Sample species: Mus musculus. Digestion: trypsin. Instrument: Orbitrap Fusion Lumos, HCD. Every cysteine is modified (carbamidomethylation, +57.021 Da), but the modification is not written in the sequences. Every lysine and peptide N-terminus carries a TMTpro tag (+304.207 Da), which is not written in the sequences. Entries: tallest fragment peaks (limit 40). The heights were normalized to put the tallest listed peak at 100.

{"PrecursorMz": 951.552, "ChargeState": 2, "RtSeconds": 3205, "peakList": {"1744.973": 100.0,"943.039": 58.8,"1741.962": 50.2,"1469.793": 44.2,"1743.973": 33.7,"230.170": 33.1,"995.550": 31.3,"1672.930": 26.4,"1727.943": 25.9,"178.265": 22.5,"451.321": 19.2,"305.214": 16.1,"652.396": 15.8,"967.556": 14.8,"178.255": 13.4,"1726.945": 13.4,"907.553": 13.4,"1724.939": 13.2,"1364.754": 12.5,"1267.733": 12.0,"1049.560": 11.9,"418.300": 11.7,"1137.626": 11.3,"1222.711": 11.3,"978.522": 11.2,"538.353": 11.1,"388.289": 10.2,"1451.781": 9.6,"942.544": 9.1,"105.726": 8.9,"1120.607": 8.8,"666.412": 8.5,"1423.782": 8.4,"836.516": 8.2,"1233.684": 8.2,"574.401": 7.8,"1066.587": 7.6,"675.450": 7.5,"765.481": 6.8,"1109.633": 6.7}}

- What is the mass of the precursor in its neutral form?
  Result 1901.089 Da; calc: (m/z − 1.00728) × 2.

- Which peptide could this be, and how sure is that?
  LREYEAALNSK
Conf.: 0.99

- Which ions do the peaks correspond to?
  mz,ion
943.039,prec-NH3++
995.550,b5
451.321,y1
305.214,intact tag
652.396,y3
967.556,a5
907.553,y6
1364.754,b9
1049.560,b6-NH3
418.300,b1
1137.626,b7
978.522,b5-NH3
538.353,y2
1451.781,b10
942.544,prec-H2O++
1120.607,b7-NH3
1423.782,a10
836.516,y5
1233.684,b8-NH3
574.401,b2
1066.587,b6
675.450,a3
765.481,y4
1109.633,a7

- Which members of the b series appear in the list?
  b1, b2, b5, b6, b7, b9 and b10.

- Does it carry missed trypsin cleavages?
  Uncut after R2; total 1.

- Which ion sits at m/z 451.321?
  m/z 451.321 is assigned as y1, that is, the last residue (K), charge 1+.